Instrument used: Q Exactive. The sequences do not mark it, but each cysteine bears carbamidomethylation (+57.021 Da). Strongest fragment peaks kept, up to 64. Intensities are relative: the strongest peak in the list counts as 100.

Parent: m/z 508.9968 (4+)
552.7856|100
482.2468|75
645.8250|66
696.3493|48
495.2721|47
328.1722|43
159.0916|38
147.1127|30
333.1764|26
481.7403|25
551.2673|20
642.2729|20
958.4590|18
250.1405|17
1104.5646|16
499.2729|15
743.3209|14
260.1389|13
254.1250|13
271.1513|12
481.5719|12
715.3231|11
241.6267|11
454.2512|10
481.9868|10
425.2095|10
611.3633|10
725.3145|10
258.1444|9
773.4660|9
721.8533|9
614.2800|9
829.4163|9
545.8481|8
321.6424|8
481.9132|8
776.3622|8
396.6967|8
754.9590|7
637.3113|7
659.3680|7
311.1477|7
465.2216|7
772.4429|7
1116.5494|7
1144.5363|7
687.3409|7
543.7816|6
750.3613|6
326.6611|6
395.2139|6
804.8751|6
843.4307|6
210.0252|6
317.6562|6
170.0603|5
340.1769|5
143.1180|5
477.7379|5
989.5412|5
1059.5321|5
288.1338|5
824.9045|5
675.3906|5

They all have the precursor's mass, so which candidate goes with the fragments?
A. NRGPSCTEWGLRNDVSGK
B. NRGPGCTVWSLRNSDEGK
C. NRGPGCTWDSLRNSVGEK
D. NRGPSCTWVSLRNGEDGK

The answer is C.

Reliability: 0.99
What each peak is: 552.7856 is y10++ | 482.2468 is b5 | 645.8250 is y11++ | 696.3493 is y12++ | 495.2721 is y9++ | 328.1722 is b3 | 159.0916 is immonium W | 147.1127 is y1 | 333.1764 is y3 | 642.2729 is b6 | 1104.5646 is y10 | 743.3209 is b7 | 260.1389 is y5++ | 254.1250 is b2-NH3 | 271.1513 is b2 | 715.3231 is a7 | 241.6267 is b5++ | 454.2512 is a5 | 725.3145 is b7-H2O | 258.1444 is y2-H2O | 614.2800 is a6 | 321.6424 is b6++ | 776.3622 is y13++ | 637.3113 is y11-NH3++ | 311.1477 is b3-NH3 | 687.3409 is y12-H2O++ | 543.7816 is y10-H2O++ | 395.2139 is y7++ | 804.8751 is y14++ | 989.5412 is y9 | 288.1338 is internal TW